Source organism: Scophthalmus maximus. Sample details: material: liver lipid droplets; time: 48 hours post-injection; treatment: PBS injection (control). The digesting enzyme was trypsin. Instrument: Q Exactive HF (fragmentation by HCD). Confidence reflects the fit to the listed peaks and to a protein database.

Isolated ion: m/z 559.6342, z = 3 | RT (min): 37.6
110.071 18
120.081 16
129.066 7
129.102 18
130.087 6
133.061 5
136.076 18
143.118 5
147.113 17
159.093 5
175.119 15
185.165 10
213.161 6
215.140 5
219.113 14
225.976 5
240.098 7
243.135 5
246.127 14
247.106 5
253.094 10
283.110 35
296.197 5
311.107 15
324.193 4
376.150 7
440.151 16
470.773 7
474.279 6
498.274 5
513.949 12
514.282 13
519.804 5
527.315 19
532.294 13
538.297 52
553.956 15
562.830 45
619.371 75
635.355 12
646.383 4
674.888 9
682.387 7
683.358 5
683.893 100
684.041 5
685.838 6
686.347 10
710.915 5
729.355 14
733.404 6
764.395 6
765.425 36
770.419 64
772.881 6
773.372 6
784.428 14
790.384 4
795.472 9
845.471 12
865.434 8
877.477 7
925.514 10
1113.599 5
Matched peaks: y1 = 175.12, y7 = 784.43, y8²⁺ = 470.77, y9²⁺ = 527.32, y10²⁺ = 562.83, y11²⁺ = 619.37, y12²⁺ = 683.89, y13²⁺ = 765.43, b2 = 311.11, b3 = 440.15, y12-H2O²⁺ = 674.89, b2-CH4SO = 247.11, b3-CH4SO = 376.15, a2 = 283.11, prec-CH4SO³⁺ = 538.30, prec-NH3³⁺ = 553.96, internal-EL-CO = 215.14, internal-EL = 243.14, Imm-Y = 136.08
Peptide candidates:
1. M(+15.99)YELALRPIEGNVR (prob. 99%)
Theoretical neutral mass: 1675.8716 Da
Mass error: +5.5 ppm
Share of listed intensity explained: 53%
Bonds covered: 8 of 13
Measured neutral mass: 1675.881 Da
Order taken from the database: P8-V13